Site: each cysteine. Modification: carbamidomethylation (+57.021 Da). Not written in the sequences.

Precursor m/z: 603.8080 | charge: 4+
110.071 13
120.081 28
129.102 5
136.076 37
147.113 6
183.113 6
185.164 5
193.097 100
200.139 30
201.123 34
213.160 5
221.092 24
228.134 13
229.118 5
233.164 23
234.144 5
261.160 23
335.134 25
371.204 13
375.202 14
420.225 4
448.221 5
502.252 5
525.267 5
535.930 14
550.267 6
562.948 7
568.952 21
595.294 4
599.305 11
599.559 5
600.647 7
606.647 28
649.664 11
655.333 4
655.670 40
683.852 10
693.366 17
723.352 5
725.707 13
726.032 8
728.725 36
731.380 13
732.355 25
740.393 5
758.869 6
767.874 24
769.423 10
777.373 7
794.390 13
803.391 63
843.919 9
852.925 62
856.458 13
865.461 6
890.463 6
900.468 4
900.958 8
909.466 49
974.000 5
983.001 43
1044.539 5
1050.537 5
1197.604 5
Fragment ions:
193.10	a2
803.39	y15²⁺
852.93	y16²⁺
909.47	y17²⁺
983.00	y18²⁺
655.67	y18³⁺
136.08	imm. Y
201.12	int(SL)
200.14	int(NL-CO)
120.08	imm. F
606.65	y17³⁺
732.36	y13²⁺
335.13	b3
767.87	y14²⁺
221.09	b2
233.16	int(LF-CO)
261.16	int(LF)
568.95	y16³⁺
693.37	y19³⁺
375.20	int(NLF)
535.93	y15³⁺
228.13	int(NL)
731.38	y20³⁺
110.07	imm. H
856.46	y8
371.20	y3
794.39	y15-H2O²⁺
769.42	y7
843.92	y16-H2O²⁺
900.96	y17-NH3²⁺
147.11	y1
758.87	y14-H2O²⁺
183.11	int(SL-H2O)
1050.54	y10
213.16	int(LV)
185.16	int(LV-CO)
234.14	y2
1197.60	y11
129.10	y1-H2O
448.22	b4
229.12	int(LD)
723.35	y13-H2O²⁺
974.00	y18-H2O²⁺
595.29	b5
420.23	a4
900.47	y17-H2O²⁺
Proposed peptide: GYNLFLVAAHEFGHSLGLDHSK
Estimated probability: 99%
Modified residues: none
Chemical formula: C111H162N30O31
Mass error: +0.3 ppm
Cleavages seen: 15 of 21

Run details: Sample details: run type: standard; material: synthetic tryptic peptide pool. The instrument was Orbitrap Fusion ETD, and the fragmentation method was HCD. The peptides are synthetic standards.